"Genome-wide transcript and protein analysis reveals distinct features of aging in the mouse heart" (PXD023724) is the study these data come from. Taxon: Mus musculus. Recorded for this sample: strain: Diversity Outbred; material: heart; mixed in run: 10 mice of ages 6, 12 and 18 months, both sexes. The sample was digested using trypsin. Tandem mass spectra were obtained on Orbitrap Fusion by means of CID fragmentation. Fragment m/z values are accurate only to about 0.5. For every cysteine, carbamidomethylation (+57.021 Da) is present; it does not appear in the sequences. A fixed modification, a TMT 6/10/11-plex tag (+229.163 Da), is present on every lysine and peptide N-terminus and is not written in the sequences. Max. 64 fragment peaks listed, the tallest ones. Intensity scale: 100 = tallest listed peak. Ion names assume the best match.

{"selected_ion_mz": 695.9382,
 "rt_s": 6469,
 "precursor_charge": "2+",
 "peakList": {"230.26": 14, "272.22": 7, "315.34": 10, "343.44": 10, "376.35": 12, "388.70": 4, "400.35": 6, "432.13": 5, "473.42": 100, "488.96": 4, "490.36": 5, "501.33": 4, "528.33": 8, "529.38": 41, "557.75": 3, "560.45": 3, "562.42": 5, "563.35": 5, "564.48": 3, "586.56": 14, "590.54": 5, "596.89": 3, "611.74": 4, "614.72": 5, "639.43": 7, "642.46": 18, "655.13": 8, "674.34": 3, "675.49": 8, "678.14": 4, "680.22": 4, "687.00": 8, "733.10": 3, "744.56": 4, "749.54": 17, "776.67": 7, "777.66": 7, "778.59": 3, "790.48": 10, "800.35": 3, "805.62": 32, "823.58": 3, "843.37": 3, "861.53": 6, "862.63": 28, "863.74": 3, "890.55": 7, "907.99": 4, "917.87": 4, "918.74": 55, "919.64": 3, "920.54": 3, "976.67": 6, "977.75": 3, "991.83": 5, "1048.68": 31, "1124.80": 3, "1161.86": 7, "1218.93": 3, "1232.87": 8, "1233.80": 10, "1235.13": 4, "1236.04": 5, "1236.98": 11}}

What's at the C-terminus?
K, lysine.

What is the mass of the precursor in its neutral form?
1389.862 Da, the result of (m/z minus 1.00728) times 2.

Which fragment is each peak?
315.34  a_1
343.44  b_1
376.35  y_1
400.35  b_2
473.42  y_2
501.33  a_3
529.38  b_3
586.56  y_3
642.46  b_4
687.00  precursor-H2O(2+)
749.54  y_4
805.62  b_5
862.63  y_5
863.74  y_5 isotope
918.74  b_6
919.64  b_6 isotope
1048.68  y_7

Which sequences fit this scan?
IGELYLPK 0.99

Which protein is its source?
Serine protease inhibitor A3M (Serpina3m, Q03734), residues 306 to 313.

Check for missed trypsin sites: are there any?
The peptide contains none.

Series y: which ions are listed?
y1, y2, y3, y4, y5 and y7.

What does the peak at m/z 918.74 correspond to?
m/z: 918.74 | Ion: b_6 | Description: the first 6 residues (IGELYL), charge 1+